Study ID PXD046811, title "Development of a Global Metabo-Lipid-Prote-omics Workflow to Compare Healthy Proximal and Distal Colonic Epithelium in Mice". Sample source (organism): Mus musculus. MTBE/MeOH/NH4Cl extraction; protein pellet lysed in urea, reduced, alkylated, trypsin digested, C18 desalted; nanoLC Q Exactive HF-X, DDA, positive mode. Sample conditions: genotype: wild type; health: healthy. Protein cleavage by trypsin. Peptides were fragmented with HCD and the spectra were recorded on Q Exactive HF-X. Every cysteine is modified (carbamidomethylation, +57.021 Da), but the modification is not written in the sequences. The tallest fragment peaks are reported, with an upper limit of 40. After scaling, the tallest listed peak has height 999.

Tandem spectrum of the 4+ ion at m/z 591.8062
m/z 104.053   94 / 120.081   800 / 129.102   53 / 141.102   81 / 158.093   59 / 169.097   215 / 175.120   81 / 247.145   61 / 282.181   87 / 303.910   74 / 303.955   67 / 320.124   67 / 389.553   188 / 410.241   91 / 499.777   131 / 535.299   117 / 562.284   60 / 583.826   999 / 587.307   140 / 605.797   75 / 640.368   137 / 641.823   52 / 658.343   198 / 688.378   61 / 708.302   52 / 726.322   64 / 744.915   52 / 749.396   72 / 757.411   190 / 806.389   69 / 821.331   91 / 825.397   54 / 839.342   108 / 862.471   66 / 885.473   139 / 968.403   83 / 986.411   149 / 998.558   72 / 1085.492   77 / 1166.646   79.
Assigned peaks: M immonium at 104.053, F immonium at 120.081, PA-CO internal at 141.102, y1-NH3 at 158.093, PA internal at 169.097, y1 at 175.120, FV internal at 247.145, IPA internal at 282.181, GDF internal at 320.124, y10 3+ at 389.553, PALQ internal at 410.241, y8 2+ at 499.777, y9 2+ at 535.299, y10 2+ at 583.826, y4 at 587.307, y11 2+ at 640.368, y5 at 658.343, b6 at 708.302, y6 at 757.411, b7-H2O at 821.331, b7 at 839.342, y7 at 885.473, b8-H2O at 968.403, b8 at 986.411, y8 at 998.558, b9 at 1085.492, y10 at 1166.646
Matches:
1. EMKGDFMFVIPALQVAHFQR (prob. 0.99)
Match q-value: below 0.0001
Protein match: Pyrethroid hydrolase Ces2e (Ces2e, Q8BK48)
Position in protein: 409-428
Taxon: Mus musculus